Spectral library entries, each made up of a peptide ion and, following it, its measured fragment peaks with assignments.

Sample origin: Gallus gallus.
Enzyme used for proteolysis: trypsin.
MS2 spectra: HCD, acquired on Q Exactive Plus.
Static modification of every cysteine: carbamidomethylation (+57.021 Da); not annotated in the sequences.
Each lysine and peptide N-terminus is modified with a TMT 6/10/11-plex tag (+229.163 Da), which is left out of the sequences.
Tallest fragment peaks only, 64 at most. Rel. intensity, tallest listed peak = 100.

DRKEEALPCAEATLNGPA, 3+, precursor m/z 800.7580
• 155.081 = 31% int(GP)
• 187.107 = 100% y2
• 187.143 = 6% int(TL-CO)
• 215.139 = 5% int(TL)
• 224.103 = 17%
• 230.170 = 18% tag ion
• 244.128 = 29% y3
• 252.097 = 16%
• 258.089 = 6% int(PC)
• 288.203 = 4%
• 323.135 = 8%
• 337.187 = 6%
• 340.160 = 7% y4-H2O
• 341.144 = 8% y4-NH3
• 345.196 = 5% b1
• 358.171 = 5% y4
• 458.168 = 12% int(PCAE)
• 494.301 = 4% b4 2+
• 519.953 = 10%
• 543.629 = 12%
• 559.325 = 5%
• 577.314 = 5%
• 580.345 = 5%
• 586.645 = 36%
• 594.342 = 14% b6 2+
• 610.325 = 19%
• 636.884 = 12%
• 638.003 = 33%
• 642.371 = 7% b7-NH3 2+
• 644.008 = 11%
• 650.883 = 31% b7 2+
• 666.369 = 4%
• 733.922 = 11%
• 738.722 = 9%
• 760.400 = 12%
• 760.898 = 30%
• 765.426 = 9%
• 769.433 = 5%
• 779.425 = 13% b9 2+
• 814.944 = 22% b10 2+
• 865.464 = 15%
• 870.954 = 7% b11-NH3 2+
• 878.956 = 6%
• 879.464 = 69% b11 2+
• 900.990 = 9%
• 901.479 = 5%
• 906.967 = 5%
• 914.982 = 47% b12 2+
• 942.992 = 6%
• 943.494 = 26%
• 947.987 = 5%
• 951.509 = 12%
• 956.502 = 50% b13-H2O 2+
• 965.507 = 37% b13 2+
• 1008.054 = 5%
• 1013.038 = 7% b14-H2O 2+
• 1022.049 = 10% b14 2+
• 1030.551 = 6%
• 1079.072 = 28% b15 2+
• 1098.568 = 5% b16-H2O 2+
• 1107.583 = 10% b16 2+
• 1272.744 = 5%
• 1300.770 = 12% b7
• 1301.753 = 5%
Match confidence: 0.99

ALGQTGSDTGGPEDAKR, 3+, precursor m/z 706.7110
• 109.056 = 3%
• 159.076 = 3% int(TG)
• 175.119 = 29% y1
• 188.159 = 5%
• 230.169 = 35% tag ion
• 273.211 = 11% a1
• 301.207 = 32% b1
• 302.210 = 66% y3 2+
• 302.244 = 4%
• 351.211 = 4% y4-NH3 2+
• 359.723 = 14% y4 2+
• 370.214 = 4%
• 386.298 = 5% a2
• 401.149 = 4%
• 414.291 = 18% b2
• 446.284 = 3%
• 464.259 = 3% y6-NH3 2+
• 471.314 = 10% b3
• 472.770 = 10% y6 2+
• 501.282 = 8% y7 2+
• 529.793 = 10% y8 2+
• 571.306 = 4% y9-H2O 2+
• 571.384 = 4%
• 579.815 = 4%
• 580.316 = 100% y9 2+
• 586.385 = 4% y3-NH3
• 599.370 = 18% b4
• 603.419 = 10% y3
• 637.831 = 3% y10 2+
• 657.379 = 23%
• 666.381 = 11%
• 692.036 = 13%
• 695.036 = 4%
• 700.412 = 7% b5
• 700.707 = 21% precursor-H2O 3+
• 709.855 = 7% y12 2+
• 718.441 = 4% y4
• 739.435 = 3% b6-H2O
• 757.435 = 4% b6
• 760.383 = 10% y13 2+
• 844.448 = 4%
• 852.918 = 21% y15 2+
• 909.460 = 14% y16 2+
• 927.490 = 5%
• 944.521 = 5%
• 944.974 = 9%
• 958.485 = 3%
• 959.494 = 46% b8
• 971.485 = 3%
• 971.983 = 9%
• 972.497 = 14% b16 2+
• 980.498 = 17%
• 980.999 = 44%
• 981.499 = 59%
• 1001.545 = 4% y7
• 1002.513 = 3%
• 1041.545 = 4% y8-NH3
• 1058.574 = 8% y8
• 1117.567 = 4% b10
• 1159.616 = 6% y9
• 1174.585 = 6% b11
• 1400.700 = 3% b13
• 1515.693 = 9% b14
• 1805.891 = 4%
Match confidence: 0.99

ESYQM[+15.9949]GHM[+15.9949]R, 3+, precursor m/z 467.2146
• 101.071 = 29% imm(Q)
• 106.903 = 4%
• 110.072 = 34% imm(H)
• 112.087 = 5% imm(R-NH3)
• 136.076 = 100% imm(Y)
• 144.356 = 4%
• 157.269 = 4%
• 158.093 = 5% y1-NH3
• 173.920 = 4%
• 175.119 = 30% y1
• 182.908 = 4%
• 198.111 = 16%
• 209.103 = 7%
• 223.134 = 6%
• 230.170 = 17% tag ion
• 248.181 = 11%
• 258.156 = 29% y2-CH4SO
• 266.458 = 4%
• 268.141 = 7%
• 291.160 = 10%
• 297.640 = 5%
• 300.140 = 7%
• 322.152 = 8% y2
• 323.655 = 11%
• 359.212 = 22% b1
• 367.230 = 8%
• 375.451 = 5%
• 395.215 = 17% y3-CH4SO
• 403.260 = 5%
• 418.249 = 13% a2
• 418.532 = 6%
• 418.873 = 27%
• 424.548 = 7%
• 427.211 = 6%
• 428.235 = 13% b2-H2O
• 440.207 = 17%
• 443.233 = 5%
• 445.885 = 11% precursor-CH4SO 3+
• 446.246 = 86% b2
• 452.237 = 43% y4-CH4SO
• 459.217 = 10% y3
• 493.747 = 8%
• 516.231 = 11% y4
• 535.272 = 43%
• 557.632 = 5%
• 581.319 = 30% a3
• 591.294 = 5% b3-H2O
• 599.270 = 24% y5-CH4SO
• 609.309 = 58% b3
• 626.336 = 20%
• 631.189 = 6%
• 646.305 = 20%
• 709.376 = 6% a4
• 710.299 = 5%
• 737.370 = 26% b4
• 972.235 = 5%
Match confidence: 0.99

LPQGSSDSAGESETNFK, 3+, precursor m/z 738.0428
• 102.055 = 20% imm(E)
• 110.071 = 28%
• 159.076 = 19% int(SA)
• 175.119 = 39%
• 187.071 = 19% int(GE)
• 188.160 = 10%
• 199.072 = 19% int(ES-H2O)
• 216.098 = 11% int(TN)
• 217.082 = 20% int(ES)
• 230.170 = 100% tag ion
• 256.091 = 16%
• 272.088 = 18%
• 287.192 = 14%
• 301.208 = 10%
• 302.170 = 12%
• 303.222 = 19%
• 313.198 = 15%
• 315.129 = 10%
• 315.257 = 16% a1
• 331.216 = 32%
• 343.254 = 71% b1
• 356.713 = 16%
• 372.245 = 15%
• 376.275 = 91% y1
• 473.280 = 32%
• 483.251 = 12%
• 492.253 = 22%
• 501.257 = 15%
• 503.285 = 17%
• 523.344 = 82% y2
• 568.364 = 52% b3
• 616.364 = 12%
• 620.356 = 10% y3-NH3
• 625.389 = 33% b4
• 637.387 = 71% y3
• 638.379 = 13%
• 687.407 = 15%
• 694.406 = 11% b5-H2O
• 702.311 = 13%
• 712.420 = 43% b5
• 715.903 = 15%
• 721.411 = 17% y4-NH3
• 728.901 = 16%
• 799.443 = 14% b6
• 850.433 = 14%
• 867.475 = 26% y5
• 914.472 = 33% b7
• 937.473 = 13% y6-NH3
• 954.504 = 61% y6
• 983.499 = 23% b8-H2O
• 1001.519 = 68% b8
• 1044.537 = 15%
• 1072.540 = 30% b9
• 1102.569 = 10%
• 1129.563 = 28% b10
• 1140.568 = 18% y8
• 1144.618 = 54%
• 1173.601 = 15%
• 1245.649 = 12%
• 1258.610 = 16% b11
• 1259.633 = 12%
• 1316.682 = 32%
• 1317.682 = 33%
• 1318.688 = 34%
Match confidence: 0.99

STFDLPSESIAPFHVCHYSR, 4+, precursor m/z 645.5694
• 102.055 = 4% imm(E)
• 110.071 = 26% imm(H)
• 120.080 = 10% imm(F)
• 157.097 = 8% int(PS-CO)
• 167.081 = 6% int(PS-H2O)
• 173.128 = 7% int(SI-CO)
• 175.118 = 11% y1
• 185.092 = 7% int(PS)
• 197.091 = 4%
• 199.070 = 3% int(SE-H2O)
• 201.123 = 5% int(SI)
• 217.081 = 5% int(SE)
• 217.133 = 4%
• 230.170 = 24% tag ion
• 284.122 = 6%
• 286.103 = 6% int(SES-H2O)
• 296.123 = 8% int(PSE-H2O)
• 304.113 = 5% int(SES)
• 314.133 = 4% int(PSE)
• 317.201 = 7% b1
• 376.275 = 12%
• 382.185 = 4% int(PFH)
• 383.153 = 5%
• 401.163 = 4% int(PSES)
• 417.753 = 9%
• 418.250 = 10% b2
• 425.212 = 4% y3
• 426.760 = 10%
• 473.330 = 4%
• 479.717 = 15% y7 2+
• 553.255 = 4% y8 2+
• 562.274 = 5% y4
• 565.316 = 8% b3
• 586.337 = 5%
• 601.778 = 25% y9 2+
• 609.357 = 5%
• 617.377 = 4%
• 623.358 = 4%
• 625.339 = 5%
• 627.362 = 5%
• 628.425 = 5%
• 637.295 = 12% y10 2+
• 679.337 = 5%
• 680.343 = 100% b4
• 696.374 = 7%
• 722.301 = 18% y5
• 737.353 = 5% y12 2+
• 767.376 = 13%
• 793.428 = 26% b5
• 809.939 = 7%
• 816.904 = 5%
• 821.369 = 16% y6
• 822.438 = 5%
• 845.384 = 5% y14 2+
• 853.458 = 4%
• 860.423 = 6% precursor 3+
• 888.970 = 5%
• 889.469 = 7%
• 890.473 = 10% b6
• 958.428 = 12% y7
• 969.503 = 4%
• 1105.505 = 5% y8
• 1202.548 = 26% y9
• 1273.586 = 7% y10
Match confidence: 0.99